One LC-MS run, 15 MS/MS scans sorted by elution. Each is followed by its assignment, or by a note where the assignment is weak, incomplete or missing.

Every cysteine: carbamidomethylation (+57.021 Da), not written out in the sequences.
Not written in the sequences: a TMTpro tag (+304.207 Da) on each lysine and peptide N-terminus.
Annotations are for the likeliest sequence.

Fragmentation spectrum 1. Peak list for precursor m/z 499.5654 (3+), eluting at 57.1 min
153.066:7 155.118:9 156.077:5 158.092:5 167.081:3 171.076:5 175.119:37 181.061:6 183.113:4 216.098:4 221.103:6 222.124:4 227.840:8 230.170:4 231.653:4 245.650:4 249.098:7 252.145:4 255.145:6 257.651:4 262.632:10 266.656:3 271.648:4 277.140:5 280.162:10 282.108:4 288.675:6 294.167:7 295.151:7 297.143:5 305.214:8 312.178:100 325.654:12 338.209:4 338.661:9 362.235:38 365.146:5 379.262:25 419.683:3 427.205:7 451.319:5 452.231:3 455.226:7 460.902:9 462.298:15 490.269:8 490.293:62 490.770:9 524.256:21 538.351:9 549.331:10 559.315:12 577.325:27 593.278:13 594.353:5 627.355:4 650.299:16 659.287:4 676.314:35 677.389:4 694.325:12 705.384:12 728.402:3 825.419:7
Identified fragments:
y1-NH3	158.09
y1	175.12
QS internal	216.10
y4^2+	262.63
y2-H2O	294.17
y2-NH3	295.15
y5-H3PO4^2+	297.14
intact tag	305.21
y2	312.18
b1	362.24
y3	427.21
a2	462.30
b2	490.29
y4	524.26
a3	549.33
b3-H2O	559.32
b3	577.33
y5-H3PO4	593.28
a4	677.39
y6-H3PO4	694.33
b4	705.38
Call: GQSQTS(ph)PDHR
Probability correct: 0.98
Not ruled out: none found

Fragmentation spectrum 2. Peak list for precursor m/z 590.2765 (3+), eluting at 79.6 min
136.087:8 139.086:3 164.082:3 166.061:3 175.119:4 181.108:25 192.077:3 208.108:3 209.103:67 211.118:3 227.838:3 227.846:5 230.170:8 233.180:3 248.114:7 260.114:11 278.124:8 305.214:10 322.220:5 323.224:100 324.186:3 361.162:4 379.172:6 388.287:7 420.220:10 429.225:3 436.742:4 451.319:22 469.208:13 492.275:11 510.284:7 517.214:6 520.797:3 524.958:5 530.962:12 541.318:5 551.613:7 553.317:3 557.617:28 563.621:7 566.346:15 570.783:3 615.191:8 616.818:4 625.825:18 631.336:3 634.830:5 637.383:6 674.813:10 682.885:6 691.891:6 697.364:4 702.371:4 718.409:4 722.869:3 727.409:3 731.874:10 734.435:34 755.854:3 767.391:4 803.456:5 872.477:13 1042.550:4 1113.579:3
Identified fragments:
intact tag	305.21
y1	451.32
b6-H3PO4^2+	469.21
precursor-H3PO4^3+	557.62
y2	566.35
y3	637.38
y4	734.44
y5-H3PO4	803.46
Call: HAS(ph)TSS(ph)PADK
Probability correct: 0.35
Not ruled out: HASTS(ph)S(ph)PADK - 0.35; HAST(ph)SS(ph)PADK - 0.15
The site of the modification is ambiguous.

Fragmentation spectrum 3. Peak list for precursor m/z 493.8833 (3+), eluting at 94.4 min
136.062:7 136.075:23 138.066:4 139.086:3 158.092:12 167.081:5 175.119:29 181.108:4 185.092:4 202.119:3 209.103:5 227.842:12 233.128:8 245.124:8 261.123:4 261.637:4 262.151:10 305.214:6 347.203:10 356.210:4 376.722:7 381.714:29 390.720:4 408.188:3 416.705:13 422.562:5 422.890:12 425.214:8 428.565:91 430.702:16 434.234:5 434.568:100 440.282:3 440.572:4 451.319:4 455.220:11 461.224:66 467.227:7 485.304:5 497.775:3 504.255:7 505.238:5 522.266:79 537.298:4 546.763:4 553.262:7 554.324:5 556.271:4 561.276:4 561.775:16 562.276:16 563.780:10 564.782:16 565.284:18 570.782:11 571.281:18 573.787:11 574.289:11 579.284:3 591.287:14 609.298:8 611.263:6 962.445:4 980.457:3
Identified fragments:
Imm-Y	136.08
y1-NH3	158.09
y1	175.12
y2-NH3	245.12
y4^2+	261.64
y2	262.15
intact tag	305.21
b3-H3PO4^2+	347.20
y3-NH3	408.19
y3	425.21
b4-H3PO4^2+	430.70
a1	440.28
precursor-H3PO4^3+	461.22
y4-H2O	504.26
y4-NH3	505.24
y4	522.27
b2-H3PO4	537.30
y5-H3PO4	591.29
Call: YS(ph)RS(ph)PYSR
Probability correct: 0.99
Not ruled out: none found

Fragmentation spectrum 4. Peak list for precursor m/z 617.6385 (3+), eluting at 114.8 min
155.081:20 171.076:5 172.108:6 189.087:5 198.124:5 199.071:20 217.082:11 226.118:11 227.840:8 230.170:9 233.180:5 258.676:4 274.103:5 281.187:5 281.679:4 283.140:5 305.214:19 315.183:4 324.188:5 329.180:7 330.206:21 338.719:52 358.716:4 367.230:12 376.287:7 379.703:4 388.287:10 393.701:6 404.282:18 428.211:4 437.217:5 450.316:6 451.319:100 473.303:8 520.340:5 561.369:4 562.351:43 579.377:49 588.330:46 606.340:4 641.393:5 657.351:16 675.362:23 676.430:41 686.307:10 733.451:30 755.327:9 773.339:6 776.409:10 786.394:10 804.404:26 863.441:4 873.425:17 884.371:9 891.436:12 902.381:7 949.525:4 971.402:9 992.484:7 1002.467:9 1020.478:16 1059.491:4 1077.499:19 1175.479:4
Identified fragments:
GP internal	155.08
SE-CO internal	189.09
PQ-CO internal	198.12
SE-H2O internal	199.07
SE internal	217.08
PQ internal	226.12
SEG internal	274.10
y2-NH3^2+	281.68
GPQ internal	283.14
intact tag	305.21
y3-NH3^2+	330.21
y3^2+	338.72
y4-NH3^2+	358.72
y4^2+	367.23
a1	376.29
b1	404.28
y1	451.32
b2-H3PO4	473.30
y2-H2O	561.37
y2-NH3	562.35
y2	579.38
b3-H3PO4	588.33
b4-H3PO4	675.36
y3	676.43
b3	686.31
y4	733.45
b4-H2O	755.33
b4	773.34
b5-H3PO4	804.40
b5-H2O	884.37
b6-H3PO4	891.44
b5	902.38
y6	949.53
b6-H2O	971.40
b7-H3PO4	1020.48
b8-H3PO4	1077.50
b8	1175.48
Call: VS(ph)DSESEGPQK
Probability correct: 0.99
Not ruled out: none found

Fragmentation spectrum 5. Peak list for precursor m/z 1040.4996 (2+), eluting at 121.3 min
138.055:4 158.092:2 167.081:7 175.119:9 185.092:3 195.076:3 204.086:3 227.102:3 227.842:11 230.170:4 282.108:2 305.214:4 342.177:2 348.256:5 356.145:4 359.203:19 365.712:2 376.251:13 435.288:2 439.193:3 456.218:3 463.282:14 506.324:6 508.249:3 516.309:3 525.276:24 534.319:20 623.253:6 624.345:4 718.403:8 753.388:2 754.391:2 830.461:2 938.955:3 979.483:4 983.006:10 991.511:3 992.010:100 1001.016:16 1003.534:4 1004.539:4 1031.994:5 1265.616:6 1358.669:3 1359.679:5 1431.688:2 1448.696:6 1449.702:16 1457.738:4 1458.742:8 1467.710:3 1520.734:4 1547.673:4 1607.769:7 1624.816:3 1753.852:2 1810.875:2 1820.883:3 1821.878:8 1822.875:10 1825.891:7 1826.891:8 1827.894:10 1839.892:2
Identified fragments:
y1-NH3	158.09
y1	175.12
intact tag	305.21
y3-NH3	342.18
a1	348.26
PEE internal	356.15
y3	359.20
b1	376.25
a2	435.29
b2	463.28
a3	506.32
b3-H2O	516.31
y5-H3PO4	525.28
b3	534.32
y5	623.25
y6-H3PO4	624.35
b5	718.40
y7-H3PO4	753.39
y9-H3PO4	979.48
precursor-H3PO4^2+	991.51
b8	1003.53
b8 iso1	1004.54
b11	1358.67
b11 iso1	1359.68
y14-H3PO4	1448.70
b12	1457.74
Call: ASAPSPSTPEEVPS(ph)PSR
Probability correct: 0.99
Not ruled out: none found

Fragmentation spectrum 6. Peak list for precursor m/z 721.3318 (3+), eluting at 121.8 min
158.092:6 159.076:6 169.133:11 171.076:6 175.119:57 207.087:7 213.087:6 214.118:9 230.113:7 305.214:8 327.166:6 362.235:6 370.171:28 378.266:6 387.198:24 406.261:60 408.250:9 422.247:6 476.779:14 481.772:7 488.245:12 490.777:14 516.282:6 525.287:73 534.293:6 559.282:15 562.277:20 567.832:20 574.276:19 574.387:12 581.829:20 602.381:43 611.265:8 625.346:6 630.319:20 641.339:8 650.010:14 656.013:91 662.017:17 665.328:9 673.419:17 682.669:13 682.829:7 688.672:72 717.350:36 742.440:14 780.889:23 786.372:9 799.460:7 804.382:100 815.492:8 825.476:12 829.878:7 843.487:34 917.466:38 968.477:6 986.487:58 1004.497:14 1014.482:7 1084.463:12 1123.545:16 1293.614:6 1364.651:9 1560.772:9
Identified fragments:
y1-NH3	158.09
SA internal	159.08
y1	175.12
PD internal	213.09
SAA internal	230.11
intact tag	305.21
y3-NH3	370.17
a1	378.27
y3	387.20
b1	406.26
y4	488.25
b7-H3PO4^2+	490.78
y5	559.28
y11-H3PO4^2+	562.28
b8-H3PO4^2+	574.28
a3	574.39
b3	602.38
y11^2+	611.27
y6	630.32
b4	673.42
precursor-H3PO4^3+	688.67
y7	717.35
b5-H3PO4	742.44
y8-H2O	786.37
y8	804.38
y16-H3PO4^2+	829.88
b6-H3PO4	843.49
y9	917.47
y10-H3PO4	986.49
y10	1084.46
y11-H3PO4	1123.55
Call: TPVAS(ph)THS(ph)ISSAATPDR
Probability correct: 0.95
Not ruled out: TPVAST(ph)HS(ph)ISSAATPDR - 0.05
The site of the modification is ambiguous.

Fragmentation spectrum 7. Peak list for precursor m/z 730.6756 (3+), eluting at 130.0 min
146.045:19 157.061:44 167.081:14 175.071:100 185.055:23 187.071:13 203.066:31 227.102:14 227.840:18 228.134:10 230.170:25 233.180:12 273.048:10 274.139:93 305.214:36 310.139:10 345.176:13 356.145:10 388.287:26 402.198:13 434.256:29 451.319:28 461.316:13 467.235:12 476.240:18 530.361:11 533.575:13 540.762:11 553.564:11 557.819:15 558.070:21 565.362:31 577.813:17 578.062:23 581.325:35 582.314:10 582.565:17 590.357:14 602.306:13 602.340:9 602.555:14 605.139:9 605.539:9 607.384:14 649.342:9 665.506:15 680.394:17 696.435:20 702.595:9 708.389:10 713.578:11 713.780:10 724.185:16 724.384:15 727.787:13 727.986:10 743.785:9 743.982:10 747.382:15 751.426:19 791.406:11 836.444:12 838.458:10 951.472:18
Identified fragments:
intact tag	305.21
b1	434.26
y1	451.32
y2	565.36
b2	581.33
b3	680.39
y4	751.43
b5-H3PO4	836.44
y5	838.46
b6-H3PO4	951.47
Call: EFVSS(ph)DESSSGENK
Probability correct: 0.50
Not ruled out: EFVS(ph)SDESSSGENK - 0.45
The site of the modification is ambiguous.

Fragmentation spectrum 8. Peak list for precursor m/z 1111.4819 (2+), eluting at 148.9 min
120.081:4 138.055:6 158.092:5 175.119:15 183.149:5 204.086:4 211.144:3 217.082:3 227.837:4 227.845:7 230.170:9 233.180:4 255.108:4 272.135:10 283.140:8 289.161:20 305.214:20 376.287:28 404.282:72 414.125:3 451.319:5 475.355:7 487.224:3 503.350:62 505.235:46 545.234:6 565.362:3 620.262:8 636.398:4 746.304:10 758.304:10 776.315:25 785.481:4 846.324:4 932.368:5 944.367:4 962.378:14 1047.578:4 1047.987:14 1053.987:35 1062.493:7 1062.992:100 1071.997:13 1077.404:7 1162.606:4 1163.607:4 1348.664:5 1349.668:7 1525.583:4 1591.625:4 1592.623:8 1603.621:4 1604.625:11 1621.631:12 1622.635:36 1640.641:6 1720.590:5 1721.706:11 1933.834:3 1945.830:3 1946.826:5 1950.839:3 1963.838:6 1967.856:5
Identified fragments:
Imm-F	120.08
y1-NH3	158.09
y1	175.12
SE internal	217.08
y2-NH3	272.14
PGQ internal	283.14
y2	289.16
intact tag	305.21
a1	376.29
b1	404.28
a2	475.36
y4-H2O	487.22
b2	503.35
y4	505.24
PGQFD internal	545.23
y5	620.26
y7-H3PO4	776.32
b5	785.48
y9-H3PO4	962.38
b7	1047.58
precursor-H3PO4^2+	1062.49
y10-H3PO4	1077.40
b8	1162.61
b8 iso1	1163.61
b10	1348.66
b10 iso1	1349.67
y15-H3PO4	1621.63
Call: VVPGQFDDADSS(ph)DSENR
Probability correct: 0.50
Not ruled out: VVPGQFDDADS(ph)SDSENR - 0.45
The site of the modification is ambiguous.

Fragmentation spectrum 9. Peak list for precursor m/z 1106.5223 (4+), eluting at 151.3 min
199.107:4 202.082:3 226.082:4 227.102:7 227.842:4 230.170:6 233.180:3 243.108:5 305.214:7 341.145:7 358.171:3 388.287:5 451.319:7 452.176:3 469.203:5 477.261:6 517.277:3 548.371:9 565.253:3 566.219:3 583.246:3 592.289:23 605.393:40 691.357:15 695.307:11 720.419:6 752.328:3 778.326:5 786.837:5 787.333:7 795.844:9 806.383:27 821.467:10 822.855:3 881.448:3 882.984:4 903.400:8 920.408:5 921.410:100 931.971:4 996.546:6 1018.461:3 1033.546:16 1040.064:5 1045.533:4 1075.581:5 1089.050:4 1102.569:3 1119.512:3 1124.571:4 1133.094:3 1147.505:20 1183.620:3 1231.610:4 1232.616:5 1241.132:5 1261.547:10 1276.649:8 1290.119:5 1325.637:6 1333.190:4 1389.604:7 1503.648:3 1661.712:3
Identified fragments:
PE-CO internal	199.11
NS internal	202.08
PE internal	227.10
NQ internal	243.11
intact tag	305.21
PEN internal	341.15
y1	451.32
PENQ internal	469.20
b2	477.26
y2	548.37
PENQN internal	583.25
b3	592.29
y3	605.39
b4	691.36
b5	806.38
b6-H2O	903.40
b6	921.41
b7	1018.46
a8	1119.51
b8	1147.51
b9	1261.55
b10	1389.60
b11	1503.65
b13	1661.71
Call: GDDVDDPENQNSALADTDASGGLTKES(ph)PDTNGPK
Probability correct: 0.40
Not ruled out: GDDVDDPENQNSALADTDAS(ph)GGLTKESPDTNGPK - 0.25; GDDVDDPENQNSALADT(ph)DASGGLTKESPDTNGPK - 0.10; GDDVDDPENQNSALADTDASGGLT(ph)KESPDTNGPK - 0.10
The site of the modification is ambiguous.

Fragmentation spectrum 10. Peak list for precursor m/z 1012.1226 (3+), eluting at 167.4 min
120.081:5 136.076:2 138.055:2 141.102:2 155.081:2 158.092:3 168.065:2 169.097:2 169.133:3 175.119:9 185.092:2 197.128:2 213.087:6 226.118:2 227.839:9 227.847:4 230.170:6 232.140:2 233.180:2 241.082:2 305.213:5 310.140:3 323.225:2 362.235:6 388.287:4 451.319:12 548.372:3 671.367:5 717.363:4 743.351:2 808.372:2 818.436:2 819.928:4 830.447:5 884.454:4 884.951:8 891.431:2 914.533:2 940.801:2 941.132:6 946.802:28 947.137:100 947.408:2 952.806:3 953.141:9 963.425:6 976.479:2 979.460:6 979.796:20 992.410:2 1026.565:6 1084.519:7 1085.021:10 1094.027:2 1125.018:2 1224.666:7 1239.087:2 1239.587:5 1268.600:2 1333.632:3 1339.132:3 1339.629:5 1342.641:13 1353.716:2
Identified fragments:
Imm-F	120.08
y1-NH3	158.09
y1	175.12
y2	232.14
intact tag	305.21
b1	362.24
b4	671.37
y9	717.36
b5	818.44
y17^2+	819.93
y10	830.45
y18^2+	884.45
y18^2+ iso1	884.95
y20-H3PO4^2+	976.48
precursor-H3PO4^3+	979.46
precursor-H3PO4^3+ iso1	979.80
y12	1026.57
y14	1224.67
y15	1353.72
Call: GPPDFS(ph)S(ph)DEEREPTPVLGSGAAAAGR
Probability correct: 0.99
Not ruled out: none found

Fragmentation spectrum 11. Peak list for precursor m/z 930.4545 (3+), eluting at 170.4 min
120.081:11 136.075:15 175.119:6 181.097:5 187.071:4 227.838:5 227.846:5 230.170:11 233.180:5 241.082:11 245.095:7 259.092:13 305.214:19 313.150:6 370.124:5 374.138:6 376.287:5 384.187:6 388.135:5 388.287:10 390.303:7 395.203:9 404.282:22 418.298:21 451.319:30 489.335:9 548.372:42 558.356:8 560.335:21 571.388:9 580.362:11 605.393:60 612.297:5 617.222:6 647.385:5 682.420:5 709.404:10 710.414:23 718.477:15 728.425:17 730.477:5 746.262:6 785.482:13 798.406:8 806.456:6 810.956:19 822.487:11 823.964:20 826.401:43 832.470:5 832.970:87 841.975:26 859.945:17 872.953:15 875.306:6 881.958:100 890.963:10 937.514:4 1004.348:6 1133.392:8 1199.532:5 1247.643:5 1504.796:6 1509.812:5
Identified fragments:
intact tag	305.21
EEE-H2O internal	370.12
PM(ox)E internal	374.14
a1	376.29
EEE internal	388.14
b1	404.28
y1	451.32
y2	548.37
b3-H3PO4	560.34
y3	605.39
PM(ox)EGGE internal	617.22
y4	718.48
b5-H3PO4	728.43
a5	798.41
b5	826.40
b8	1199.53
Call: VSS(ph)PAPM(ox)EGGEEEEELLGPK
Probability correct: 0.80
Not ruled out: VS(ph)SPAPM(ox)EGGEEEEELLGPK - 0.10
The site of the modification is ambiguous.

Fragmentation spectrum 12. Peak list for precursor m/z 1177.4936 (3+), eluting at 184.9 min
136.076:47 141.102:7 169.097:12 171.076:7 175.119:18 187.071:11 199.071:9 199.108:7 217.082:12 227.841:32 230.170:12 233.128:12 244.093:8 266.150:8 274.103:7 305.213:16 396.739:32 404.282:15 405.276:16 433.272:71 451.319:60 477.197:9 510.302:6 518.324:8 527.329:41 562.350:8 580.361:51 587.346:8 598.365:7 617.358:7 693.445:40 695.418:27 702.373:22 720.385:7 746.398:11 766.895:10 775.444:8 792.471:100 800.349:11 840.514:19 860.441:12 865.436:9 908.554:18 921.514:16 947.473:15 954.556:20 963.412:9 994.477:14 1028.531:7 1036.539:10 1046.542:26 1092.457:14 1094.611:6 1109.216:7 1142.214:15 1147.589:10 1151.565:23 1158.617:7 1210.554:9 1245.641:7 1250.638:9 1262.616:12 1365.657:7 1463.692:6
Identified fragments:
ESG internal	274.10
intact tag	305.21
a1	405.28
b1	433.27
y1	451.32
y2-H2O	562.35
y2	580.36
b3	617.36
y3	693.45
b4	746.40
y4	840.51
b5	860.44
b6	947.47
y5	954.56
b7-H2O	1028.53
b7	1046.54
y7-CH4SO	1094.61
b8	1147.59
y7	1158.62
y8	1245.64
b9	1262.62
b11	1463.69
Call: QPSENSVTDSNS(ph)DS(ph)EDESGM(ox)NFLEK
Probability correct: 0.50
Not ruled out: QPSENSVTDS(ph)NS(ph)DSEDESGM(ox)NFLEK - 0.20; QPSENSVTDS(ph)NSDS(ph)EDESGM(ox)NFLEK - 0.20
The site of the modification is ambiguous.

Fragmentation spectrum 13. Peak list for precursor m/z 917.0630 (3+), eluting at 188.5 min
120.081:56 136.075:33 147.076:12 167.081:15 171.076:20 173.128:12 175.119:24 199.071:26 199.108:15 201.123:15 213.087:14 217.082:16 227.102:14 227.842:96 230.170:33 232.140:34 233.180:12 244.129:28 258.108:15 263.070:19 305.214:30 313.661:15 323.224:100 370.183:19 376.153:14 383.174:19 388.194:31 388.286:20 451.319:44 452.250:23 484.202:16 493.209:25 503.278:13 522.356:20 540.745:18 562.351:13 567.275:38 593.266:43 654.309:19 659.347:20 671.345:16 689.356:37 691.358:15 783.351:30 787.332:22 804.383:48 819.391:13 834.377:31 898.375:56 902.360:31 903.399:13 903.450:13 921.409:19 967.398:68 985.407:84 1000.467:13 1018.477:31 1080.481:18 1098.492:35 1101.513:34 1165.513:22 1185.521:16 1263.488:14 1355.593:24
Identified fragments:
SI-CO internal	173.13
y1	175.12
SE-H2O internal	199.07
SI internal	201.12
SE internal	217.08
y2	232.14
M(ox)D internal	263.07
intact tag	305.21
IM(ox)D internal	376.15
y4-H3PO4	388.19
b1	452.25
b2-CH4SO	503.28
b2	567.28
b3	654.31
y7-H3PO4	689.36
b4	783.35
y7	787.33
y8-H3PO4	804.38
b5-CH4SO	834.38
b5	898.38
y8	902.36
y9-H3PO4	903.45
b6-CH4SO	921.41
b6-H2O	967.40
b6	985.41
y10-H3PO4	1018.48
b7-H2O	1080.48
b7	1098.49
y11-H3PO4	1165.51
b8	1185.52
y11	1263.49
b10-H2O	1355.59
Call: M(ox)DSEDSISSTIM(ox)DVDSTISS(ph)GR
Probability correct: 0.50
Not ruled out: M(ox)DSEDSISSTIM(ox)DVDSTIS(ph)SGR - 0.45
The site of the modification is ambiguous.

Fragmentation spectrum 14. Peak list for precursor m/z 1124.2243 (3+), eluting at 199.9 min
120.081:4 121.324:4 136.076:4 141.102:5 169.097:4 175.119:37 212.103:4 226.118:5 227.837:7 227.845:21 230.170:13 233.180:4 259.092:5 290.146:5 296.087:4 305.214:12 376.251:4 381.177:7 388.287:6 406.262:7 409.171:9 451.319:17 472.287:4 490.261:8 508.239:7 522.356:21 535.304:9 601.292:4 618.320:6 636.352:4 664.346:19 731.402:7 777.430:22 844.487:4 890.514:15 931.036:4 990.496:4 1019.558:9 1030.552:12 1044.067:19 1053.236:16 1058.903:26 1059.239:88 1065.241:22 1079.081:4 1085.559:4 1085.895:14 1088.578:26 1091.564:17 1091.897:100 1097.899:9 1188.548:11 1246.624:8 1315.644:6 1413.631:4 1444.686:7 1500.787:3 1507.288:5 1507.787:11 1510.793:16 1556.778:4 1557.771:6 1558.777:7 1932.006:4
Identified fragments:
y1	175.12
y2	290.15
intact tag	305.21
b1	406.26
y4	490.26
b2	535.30
y5-NH3	601.29
y5	618.32
a3	636.35
b3	664.35
y6	731.40
b4	777.43
y7	844.49
b5	890.51
b6	1019.56
y9	1030.55
y16-H3PO4^2+	1044.07
b7-H3PO4	1088.58
precursor-H3PO4^3+	1091.56
y11	1246.62
y12-H3PO4	1315.64
y12	1413.63
y13-H3PO4	1444.69
y14-H3PO4	1557.77
y14-H3PO4 iso1	1558.78
Call: TEELIES(ph)PKLES(ph)SEGEIIQTVDR
Probability correct: 0.95
Not ruled out: TEELIES(ph)PKLESS(ph)EGEIIQTVDR - 0.05
The site of the modification is ambiguous.

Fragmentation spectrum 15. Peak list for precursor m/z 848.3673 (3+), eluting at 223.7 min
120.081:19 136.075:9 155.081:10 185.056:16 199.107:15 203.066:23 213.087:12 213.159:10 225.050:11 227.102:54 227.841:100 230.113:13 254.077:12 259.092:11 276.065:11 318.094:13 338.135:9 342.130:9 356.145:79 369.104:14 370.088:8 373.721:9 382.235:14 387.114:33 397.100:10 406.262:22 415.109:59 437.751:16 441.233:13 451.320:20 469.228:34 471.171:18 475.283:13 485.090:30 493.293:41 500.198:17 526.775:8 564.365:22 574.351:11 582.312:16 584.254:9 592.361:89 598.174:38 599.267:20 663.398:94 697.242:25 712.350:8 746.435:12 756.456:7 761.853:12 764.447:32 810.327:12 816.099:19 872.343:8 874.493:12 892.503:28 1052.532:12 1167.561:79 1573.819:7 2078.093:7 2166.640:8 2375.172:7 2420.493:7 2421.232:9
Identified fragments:
PE-CO internal	199.11
y2-H3PO4	203.07
DP internal	213.09
IV internal	213.16
PE internal	227.10
TQ internal	230.11
EE internal	259.09
CD internal	276.07
y3-H3PO4	318.09
PEE-H2O internal	338.14
DPE internal	342.13
PEE internal	356.15
b1	406.26
PEEI internal	469.23
DPEE internal	471.17
b2-H2O	475.28
y4-H3PO4	485.09
b2	493.29
a3	564.37
b3-H2O	574.35
PEEII internal	582.31
b3	592.36
y5-H3PO4	598.17
b4	663.40
y6-H3PO4	697.24
b5-H2O	746.44
b5	764.45
y7-H3PO4	810.33
b6-H2O	874.49
b6	892.50
b7	1052.53
b8	1167.56
Call: TSVATQCDPEEIIVLS(ph)DS(ph)D
Probability correct: 0.99
Not ruled out: none found

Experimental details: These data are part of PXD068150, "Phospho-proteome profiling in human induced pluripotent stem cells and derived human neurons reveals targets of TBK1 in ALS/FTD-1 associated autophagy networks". Species sampled: Homo sapiens. The sample: method: TMTpro 18-plex, Orbitrap HCD MS2. The enzyme used for digestion was trypsin. The fragmentation method was HCD.